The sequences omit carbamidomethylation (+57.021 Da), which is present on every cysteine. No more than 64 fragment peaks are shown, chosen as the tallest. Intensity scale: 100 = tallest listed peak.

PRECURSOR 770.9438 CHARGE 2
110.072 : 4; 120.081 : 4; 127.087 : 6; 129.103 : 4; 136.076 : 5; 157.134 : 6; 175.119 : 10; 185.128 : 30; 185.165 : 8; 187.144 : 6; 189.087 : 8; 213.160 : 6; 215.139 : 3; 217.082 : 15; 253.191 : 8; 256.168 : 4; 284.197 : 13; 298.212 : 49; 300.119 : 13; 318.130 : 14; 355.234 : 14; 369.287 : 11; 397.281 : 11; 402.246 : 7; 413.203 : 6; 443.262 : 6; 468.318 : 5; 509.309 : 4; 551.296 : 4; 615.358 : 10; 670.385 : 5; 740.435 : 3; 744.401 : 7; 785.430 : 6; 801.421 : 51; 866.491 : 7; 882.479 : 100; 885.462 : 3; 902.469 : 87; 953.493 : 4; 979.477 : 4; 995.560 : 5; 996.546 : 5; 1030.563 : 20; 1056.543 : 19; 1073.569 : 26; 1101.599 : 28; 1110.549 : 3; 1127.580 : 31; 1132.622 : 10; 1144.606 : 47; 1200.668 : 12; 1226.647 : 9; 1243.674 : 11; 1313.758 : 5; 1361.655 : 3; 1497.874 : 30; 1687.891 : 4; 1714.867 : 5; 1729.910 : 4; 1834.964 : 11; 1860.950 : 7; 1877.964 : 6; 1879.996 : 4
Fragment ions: {"175.119": "y1 +R", "402.246": "y3 +NI", "615.358": "y5 +NV", "744.401": "y6 +E", "801.421": "y7 +G", "902.469": "y8 +T", "1073.569": "y9 +K[Carbamyl]", "1144.606": "y10 +A", "1243.674": "y11 +V", "185.128": "b2 +LA", "298.212": "b3 +L", "397.281": "b4 +V", "468.318": "b5 +A", "1056.543": "y9-17", "1127.580": "y10-17", "1226.647": "y11-17", "157.134": "a2", "369.287": "a4", "185.165": "LV-28 internal", "213.160": "LV internal", "284.197": "ALV internal", "355.234": "ALVA internal", "443.262": "VAK[Carbamyl]T internal"}
Leading candidate: LALVAK[Carbamyl]TGENVNIR [90%]
PTMs: carbamylation on K6 | Formula: C66H117N21O21 | Theoretical neutral mass: 1539.8733 Da | Precursor mass error: -0.2 ppm | Share of listed intensity explained: 54% | Bonds covered: 10 of 13 | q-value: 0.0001 | Source protein: Elongation factor Ts (tsf, O82851) | Position in protein: 122-135 | Measured neutral mass: 1539.873 Da | Residues the ladder does not order: L1-A2, N10-V11, N12-I13

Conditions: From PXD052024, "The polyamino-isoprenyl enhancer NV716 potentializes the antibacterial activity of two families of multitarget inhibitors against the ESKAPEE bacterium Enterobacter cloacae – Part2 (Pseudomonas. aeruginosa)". Derived from Pseudomonas aeruginosa BWHPSA046. Conditions of this sample: strain: PAO1; material: total cell lysate; extract: streptavidin enrichment of desthiobiotin-clicked proteins. Proteins were proteolysed with trypsin. The experiment used Q Exactive Plus as its mass spectrometer. Fragment m/z values are singly charged equivalents where a charge could be assigned, and as recorded otherwise.